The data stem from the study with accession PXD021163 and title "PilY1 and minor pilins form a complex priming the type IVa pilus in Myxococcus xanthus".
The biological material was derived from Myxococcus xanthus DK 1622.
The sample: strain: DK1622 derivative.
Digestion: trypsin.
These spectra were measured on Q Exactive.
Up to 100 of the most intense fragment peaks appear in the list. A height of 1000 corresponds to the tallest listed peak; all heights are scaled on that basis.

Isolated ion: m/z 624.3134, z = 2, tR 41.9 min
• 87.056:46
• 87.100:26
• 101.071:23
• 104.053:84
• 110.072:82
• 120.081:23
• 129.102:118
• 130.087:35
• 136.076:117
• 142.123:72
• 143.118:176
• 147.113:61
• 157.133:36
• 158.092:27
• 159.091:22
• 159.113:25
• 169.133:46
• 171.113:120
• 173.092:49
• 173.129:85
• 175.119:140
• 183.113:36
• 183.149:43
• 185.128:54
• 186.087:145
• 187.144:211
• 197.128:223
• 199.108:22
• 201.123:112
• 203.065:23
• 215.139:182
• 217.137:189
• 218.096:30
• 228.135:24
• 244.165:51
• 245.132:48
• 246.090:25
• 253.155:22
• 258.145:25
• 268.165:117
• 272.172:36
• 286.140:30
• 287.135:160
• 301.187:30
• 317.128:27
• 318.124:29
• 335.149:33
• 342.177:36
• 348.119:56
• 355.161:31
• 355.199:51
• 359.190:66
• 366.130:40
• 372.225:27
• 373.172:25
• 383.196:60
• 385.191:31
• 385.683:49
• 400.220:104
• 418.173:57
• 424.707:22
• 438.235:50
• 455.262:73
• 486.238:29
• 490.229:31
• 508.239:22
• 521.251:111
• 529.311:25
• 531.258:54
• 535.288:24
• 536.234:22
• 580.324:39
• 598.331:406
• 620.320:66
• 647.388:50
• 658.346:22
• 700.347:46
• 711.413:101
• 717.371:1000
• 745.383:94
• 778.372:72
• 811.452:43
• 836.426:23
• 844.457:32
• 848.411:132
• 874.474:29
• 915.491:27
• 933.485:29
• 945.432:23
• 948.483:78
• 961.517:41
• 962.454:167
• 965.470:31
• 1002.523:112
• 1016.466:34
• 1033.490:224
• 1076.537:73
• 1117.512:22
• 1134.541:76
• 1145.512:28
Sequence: ITANMPVSVC(+57.02)R
Match confidence: 0.99
PTMs: carbamidomethylation on C10
Formula: C51H90N16O16S2
Share of listed intensity explained: 51%
Taxon: Myxococcus xanthus
Residues whose order the peaks leave open: S8-V9
Peak assignments: 87.06 -> imm N; 104.05 -> imm M; 158.09 -> y1-NH3+; 173.09 -> TA internal; 175.12 -> y1+; 186.09 -> AN internal; 187.14 -> a2+; 197.13 -> b2-H2O+; 215.14 -> b2+; 218.10 -> NM-CO internal; 246.09 -> NM internal; 268.17 -> b3-H2O+; 287.14 -> TAN internal; 317.13 -> ANM internal; 318.12 -> y2-NH3+; 335.15 -> y2+; 359.19 -> y6++; 372.23 -> a4+; 383.20 -> b4-NH3+; 400.22 -> b4+; 418.17 -> TANM internal; 424.71 -> y7++; 508.24 -> y9-H2O++; 521.25 -> y4+; 531.26 -> b5+; 620.32 -> y5+; 700.35 -> y6-NH3+; 717.37 -> y6+; 848.41 -> y7+; 945.43 -> y8-NH3+; 962.45 -> y8+; 1016.47 -> y9-NH3+; 1033.49 -> y9+; 1117.51 -> y10-NH3+; 1134.54 -> y10+
Further peaks fit a co-eluting peptide: MISAVSEASVPR (2+, m/z 623.83): 245.13 -> b2+; 272.17 -> y2+; 529.31 -> y5+; 745.38 -> y7+; 844.46 -> y8+; 915.49 -> y9+; 1002.52 -> y10+